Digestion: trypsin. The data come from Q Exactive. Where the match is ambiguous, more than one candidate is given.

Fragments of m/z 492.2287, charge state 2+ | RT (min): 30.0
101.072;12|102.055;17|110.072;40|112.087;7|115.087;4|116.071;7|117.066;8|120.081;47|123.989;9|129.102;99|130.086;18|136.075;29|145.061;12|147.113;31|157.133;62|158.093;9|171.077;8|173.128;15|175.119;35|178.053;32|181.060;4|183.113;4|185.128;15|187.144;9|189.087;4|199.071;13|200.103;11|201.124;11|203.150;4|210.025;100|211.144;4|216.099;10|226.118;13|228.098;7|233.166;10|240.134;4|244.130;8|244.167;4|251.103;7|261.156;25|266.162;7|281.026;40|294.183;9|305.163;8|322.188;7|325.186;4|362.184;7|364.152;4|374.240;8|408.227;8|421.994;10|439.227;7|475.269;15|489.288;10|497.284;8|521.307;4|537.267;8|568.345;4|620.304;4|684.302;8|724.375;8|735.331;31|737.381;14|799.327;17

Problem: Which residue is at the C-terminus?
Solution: K (lysine).

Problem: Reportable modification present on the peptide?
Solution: Yes. Reportable: oxidation on M4.

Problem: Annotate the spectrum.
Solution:
* 147.11 = y1 +K
* 294.18 = y2 +F
* 408.23 = y3 +N
* 537.27 = y4 +E
* 684.30 = y5 +M(ox)
* 799.33 = y6 +D
* 185.13 = b2 +AL
* 129.10 = y1-H2O
* 130.09 = y1-NH3
* 620.30 = y5-CH4SO
* 735.33 = y6-CH4SO
* 157.13 = a2
* 102.06 = imm. E
* 120.08 = imm. F

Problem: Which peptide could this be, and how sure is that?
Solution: ALDM(ox)ENFK 99%

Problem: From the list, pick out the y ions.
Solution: y1, y2, y3, y4, y5 and y6.

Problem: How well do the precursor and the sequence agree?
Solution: The mass error is -0.1 ppm, as the calculated m/z is 492.2288.

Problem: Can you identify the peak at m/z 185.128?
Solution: m/z 185.128 is assigned as b2, that is, the first 2 residues (AL), charge 1+.